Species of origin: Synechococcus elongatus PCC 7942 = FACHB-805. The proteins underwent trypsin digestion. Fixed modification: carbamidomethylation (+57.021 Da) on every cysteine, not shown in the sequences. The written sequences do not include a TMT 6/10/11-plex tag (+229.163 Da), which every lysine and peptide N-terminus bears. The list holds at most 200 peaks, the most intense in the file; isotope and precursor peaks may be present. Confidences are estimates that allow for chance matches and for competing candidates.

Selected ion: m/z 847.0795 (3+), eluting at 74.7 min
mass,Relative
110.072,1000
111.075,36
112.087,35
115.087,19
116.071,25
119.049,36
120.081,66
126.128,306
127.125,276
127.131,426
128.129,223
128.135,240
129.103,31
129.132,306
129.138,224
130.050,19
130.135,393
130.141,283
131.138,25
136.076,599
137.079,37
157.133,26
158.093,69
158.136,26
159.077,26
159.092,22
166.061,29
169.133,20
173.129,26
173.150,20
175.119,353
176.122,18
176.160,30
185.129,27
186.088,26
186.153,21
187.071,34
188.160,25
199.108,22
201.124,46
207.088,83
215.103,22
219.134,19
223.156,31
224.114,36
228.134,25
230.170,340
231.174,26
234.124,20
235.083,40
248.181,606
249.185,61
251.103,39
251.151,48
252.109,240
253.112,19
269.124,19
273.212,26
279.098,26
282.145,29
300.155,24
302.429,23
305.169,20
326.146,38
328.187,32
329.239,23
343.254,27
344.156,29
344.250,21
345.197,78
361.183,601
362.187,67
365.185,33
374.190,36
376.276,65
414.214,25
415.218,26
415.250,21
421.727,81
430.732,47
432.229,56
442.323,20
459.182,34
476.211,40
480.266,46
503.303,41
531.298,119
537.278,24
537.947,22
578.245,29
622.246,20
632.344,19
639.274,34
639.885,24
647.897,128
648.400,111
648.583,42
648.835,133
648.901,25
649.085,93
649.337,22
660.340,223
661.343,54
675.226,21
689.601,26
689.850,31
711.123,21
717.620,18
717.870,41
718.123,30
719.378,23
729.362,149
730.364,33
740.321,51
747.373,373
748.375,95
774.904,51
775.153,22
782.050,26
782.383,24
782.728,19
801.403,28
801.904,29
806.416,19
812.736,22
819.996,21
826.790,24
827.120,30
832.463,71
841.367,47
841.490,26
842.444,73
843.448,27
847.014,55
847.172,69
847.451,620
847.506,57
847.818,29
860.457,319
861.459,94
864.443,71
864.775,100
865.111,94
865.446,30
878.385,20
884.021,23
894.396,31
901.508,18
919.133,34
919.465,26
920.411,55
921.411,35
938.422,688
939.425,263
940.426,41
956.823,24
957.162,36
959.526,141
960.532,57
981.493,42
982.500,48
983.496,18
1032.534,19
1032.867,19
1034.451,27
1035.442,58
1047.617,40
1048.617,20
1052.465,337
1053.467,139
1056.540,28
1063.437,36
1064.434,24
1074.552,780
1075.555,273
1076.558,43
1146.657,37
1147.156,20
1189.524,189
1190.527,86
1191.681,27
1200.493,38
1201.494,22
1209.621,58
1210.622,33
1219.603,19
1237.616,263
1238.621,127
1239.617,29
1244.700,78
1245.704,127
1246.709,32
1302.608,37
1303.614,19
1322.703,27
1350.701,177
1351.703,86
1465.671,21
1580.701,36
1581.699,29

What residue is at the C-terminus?
Arginine (R)

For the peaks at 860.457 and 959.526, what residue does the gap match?
The match is valine (V): gap 99.069, residue mass 99.068.

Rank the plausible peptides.
DSVESLVDYLHNPTTYDGER
Certainty: firm

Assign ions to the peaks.
175.119 = y1, 361.183 = y3, 476.211 = y4, 639.274 = y5, 740.321 = y6, 841.367 = y7, 938.422 = y8, 1052.465 = y9, 1189.524 = y10, 1302.608 = y11, 1465.671 = y12, 1580.701 = y13, 345.197 = b1, 432.229 = b2, 531.298 = b3, 660.340 = b4, 747.373 = b5, 860.457 = b6, 959.526 = b7, 1074.552 = b8, 1237.616 = b9, 1350.701 = b10, 801.403 = b12²⁺, 158.093 = y1-NH3, 344.156 = y3-NH3, 459.182 = y4-NH3, 622.246 = y5-NH3, 920.411 = y8-H2O, 1034.451 = y9-H2O, 1035.442 = y9-NH3, 729.362 = b5-H2O, 842.444 = b6-H2O, 1056.540 = b8-H2O, 1219.603 = b9-H2O, 503.303 = a3, 632.344 = a4, 719.378 = a5, 832.463 = a6, 1209.621 = a9, 1322.703 = a10, 159.077 = internal GE-CO, 173.129 = internal SL-CO, 187.071 = internal GE, 199.108 = internal PT, 201.124 = internal SL, 215.103 = internal VD, 223.156 = internal LH-CO, 224.114 = internal HN-CO, 251.103 = internal DY-CO, 251.151 = internal LH, 252.109 = internal HN, 279.098 = internal DY, 282.145 = internal PTT-H2O, 300.155 = internal PTT, 328.187 = internal LVD, 414.214 = internal YLH, 415.218 = internal SLVD, 578.245 = internal PTTYD, 110.072 = imm. H, 112.087 = imm. R-NH3, 136.076 = imm. Y, 230.170 = whole tag, 126.128 = reporter, 127.125 = reporter, 127.131 = reporter, 128.129 = reporter, 128.135 = reporter, 129.132 = reporter, 129.138 = reporter, 130.135 = reporter, 130.141 = reporter, 131.138 = reporter, 111.075 = imm. H iso1, 137.079 = imm. Y iso1, 176.122 = y1 iso1, 231.174 = whole tag iso1, 253.112 = internal HN iso1, 362.187 = y3 iso1, 661.343 = b4 iso1, 730.364 = b5-H2O iso1, 748.375 = b5 iso1, 801.904 = b12²⁺ iso1, 843.448 = b6-H2O iso1, 861.459 = b6 iso1, 921.411 = y8-H2O iso1, 939.425 = y8 iso1, 940.426 = y8 iso2, 960.532 = b7 iso1, 1053.467 = y9 iso1, 1075.555 = b8 iso1, 1076.558 = b8 iso2, 1190.527 = y10 iso1, 1210.622 = a9 iso1, 1238.621 = b9 iso1, 1239.617 = b9 iso2, 1303.614 = y11 iso1, 1351.703 = b10 iso1, 1581.699 = y13 iso1

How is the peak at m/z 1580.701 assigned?
It is y13 at m/z 1580.701: the last 13 residues (DYLHNPTTYDGER), charge 1+.

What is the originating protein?
Photosystem II extrinsic protein V (psbV, Q31LM9), residues 97 to 116.